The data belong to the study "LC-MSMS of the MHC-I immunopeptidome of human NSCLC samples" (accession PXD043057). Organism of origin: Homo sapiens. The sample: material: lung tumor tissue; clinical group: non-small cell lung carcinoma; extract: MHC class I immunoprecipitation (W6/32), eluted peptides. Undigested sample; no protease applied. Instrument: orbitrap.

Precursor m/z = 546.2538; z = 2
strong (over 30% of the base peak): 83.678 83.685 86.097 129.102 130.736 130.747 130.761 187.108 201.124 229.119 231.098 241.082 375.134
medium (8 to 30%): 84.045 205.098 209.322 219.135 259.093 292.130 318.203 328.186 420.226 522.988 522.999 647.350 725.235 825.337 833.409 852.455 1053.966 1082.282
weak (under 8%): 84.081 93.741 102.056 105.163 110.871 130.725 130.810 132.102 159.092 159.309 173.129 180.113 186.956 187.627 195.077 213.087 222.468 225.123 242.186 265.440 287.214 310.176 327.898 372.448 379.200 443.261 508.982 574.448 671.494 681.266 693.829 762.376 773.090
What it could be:
1. EEADGGLKSW (confidence 0.99)
Theoretical neutral mass: 1090.4931 Da; Precursor mass error: -0.1 ppm; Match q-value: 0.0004; Protein: F-actin-capping protein subunit alpha-1 (CAPZA1, P52907); Precursor neutral mass: 1090.493 Da
Peak identities: 205.098 (y1); 292.130 (y2); 420.226 (y3); 647.350 (y6); 762.376 (y7); 833.409 (y8); 259.093 (b2); 241.082 (b2-H2O); 102.056 (a1); 231.098 (a2); 84.045 (imm(E-H2O)); 84.081 (imm(K-NH3)); 86.097 (imm(L/I)); 159.092 (imm(W))